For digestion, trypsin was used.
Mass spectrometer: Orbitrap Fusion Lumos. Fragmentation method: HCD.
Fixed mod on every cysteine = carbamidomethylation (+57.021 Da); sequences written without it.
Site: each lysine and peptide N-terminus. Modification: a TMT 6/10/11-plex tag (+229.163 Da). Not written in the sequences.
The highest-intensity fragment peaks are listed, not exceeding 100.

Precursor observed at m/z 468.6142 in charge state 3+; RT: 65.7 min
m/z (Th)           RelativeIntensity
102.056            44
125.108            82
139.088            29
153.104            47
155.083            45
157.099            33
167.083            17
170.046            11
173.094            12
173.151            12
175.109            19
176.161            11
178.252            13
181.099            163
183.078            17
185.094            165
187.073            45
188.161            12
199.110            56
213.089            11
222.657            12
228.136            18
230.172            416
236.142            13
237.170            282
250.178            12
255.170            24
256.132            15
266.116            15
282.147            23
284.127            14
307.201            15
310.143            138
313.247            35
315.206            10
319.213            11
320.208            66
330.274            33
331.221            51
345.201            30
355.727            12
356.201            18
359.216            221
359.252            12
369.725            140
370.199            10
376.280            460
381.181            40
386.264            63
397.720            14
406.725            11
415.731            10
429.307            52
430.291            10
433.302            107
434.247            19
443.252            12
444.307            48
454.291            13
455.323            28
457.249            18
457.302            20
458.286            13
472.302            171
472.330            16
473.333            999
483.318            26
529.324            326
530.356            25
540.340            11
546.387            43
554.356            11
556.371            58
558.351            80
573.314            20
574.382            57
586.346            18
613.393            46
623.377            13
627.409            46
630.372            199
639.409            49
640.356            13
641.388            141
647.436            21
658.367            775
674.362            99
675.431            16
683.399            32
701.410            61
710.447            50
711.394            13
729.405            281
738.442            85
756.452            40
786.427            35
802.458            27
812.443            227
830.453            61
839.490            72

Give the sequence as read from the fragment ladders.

The precursor appears at m/z 468.6142 with charge 3+; its neutral mass is 1402.821 Da.

y ions in order from the C-terminus, measured from water plus a proton (19.018):
y1 376.280: +357.262 = K(+229.16)
y2 473.333: +97.053 = P
y3 574.382: +101.049 = T
y4 675.431: +101.049 = T
Delta (MH+ - last y): 728.40 = an open gap

b series, read from the N-terminus, beginning at a proton (1.007):
b1 359.216: +358.209 = E with the terminal +229.16
b2 472.302: +113.086 = L/I
b3 529.324: +57.022 = G
b4 658.367: +129.043 = E
b5 729.405: +71.038 = A
b6 830.453: +101.048 = T
Difference between MH+ less water and the last b ion: 555.36 = an open gap

Record: peptide EIGEATTPK, matched; mass 1402.807 Da, calculated. Telling L from I takes more than these masses.

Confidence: 99%
Ions assigned:
mz,ion
102.056,E immonium
155.083,AT-H2O internal
173.094,AT internal
181.099,TP-H2O internal
187.073,GE internal
199.110,TP internal
230.172,tag ion
237.170,y2++
331.221,a1
359.216,b1
359.252,y1-NH3
376.280,y1
444.307,a2
454.291,b2-H2O
455.323,y2-H2O
472.302,b2
473.333,y2
529.324,b3
556.371,y3-H2O
574.382,y3
630.372,a4
640.356,b4-H2O
658.367,b4
675.431,y4
701.410,a5
711.394,b5-H2O
729.405,b5
802.458,a6
812.443,b6-H2O
830.453,b6